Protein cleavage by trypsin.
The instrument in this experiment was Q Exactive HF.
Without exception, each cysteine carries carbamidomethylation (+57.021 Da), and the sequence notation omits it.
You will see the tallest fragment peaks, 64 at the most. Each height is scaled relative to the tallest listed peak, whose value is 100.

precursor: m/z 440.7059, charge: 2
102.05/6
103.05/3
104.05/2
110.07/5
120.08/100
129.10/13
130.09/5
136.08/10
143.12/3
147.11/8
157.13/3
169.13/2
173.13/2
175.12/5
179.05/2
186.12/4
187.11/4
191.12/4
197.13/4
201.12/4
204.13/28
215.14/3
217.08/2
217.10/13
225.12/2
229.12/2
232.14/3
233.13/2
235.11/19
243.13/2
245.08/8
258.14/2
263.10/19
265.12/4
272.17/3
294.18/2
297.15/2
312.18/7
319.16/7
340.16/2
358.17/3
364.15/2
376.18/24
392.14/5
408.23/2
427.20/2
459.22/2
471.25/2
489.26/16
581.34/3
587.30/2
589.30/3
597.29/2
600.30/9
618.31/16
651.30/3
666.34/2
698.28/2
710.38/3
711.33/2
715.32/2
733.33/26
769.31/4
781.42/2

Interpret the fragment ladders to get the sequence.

Precursor m/z = 440.7059, charge = 2+, neutral mass = 879.397 Da.

y series (read from the C-terminus; start 19.018, water plus a proton):
y1 147.11: +128.09 = K
y2 204.13: +57.02 = G
y3 319.16: +115.03 = D
y4 376.18: +57.02 = G
y5 489.26: +113.08 = L/I
y6 618.31: +129.05 = E
y7 733.33: +115.02 = D
Final y -> MH+: 147.07 = F

b ladder, starting at 1.007 for a proton, read from the N-terminus:
b2 263.10: +262.09 = a gap (could be D + F, or M + M, in either order)
b3 392.14: +129.04 = E

The matching sequence is FDEIGDGK, which has a calculated mass of 879.397 Da. The mass differences alone cannot distinguish L from I.

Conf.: very high
Ion assignments: imm(F) = 120.08 | y2 = 204.13 | y7 = 733.33 | y4 = 376.18 | a2 = 235.11 | b2 = 263.10 | y5 = 489.26 | y6 = 618.31 | y1-H2O = 129.10 | y6-H2O = 600.30 | internal DE = 245.08 | y1 = 147.11 | y3 = 319.16 | imm(E) = 102.05 | b3 = 392.14 | y1-NH3 = 130.09 | y2-H2O = 186.12 | y2-NH3 = 187.11 | y4-H2O = 358.17 | internal EI-CO = 215.14 | y7-H2O = 715.32 | y5-H2O = 471.25 | internal EI-H2O = 225.12 | a3 = 364.15 | internal DE-CO = 217.08 | internal EI = 243.13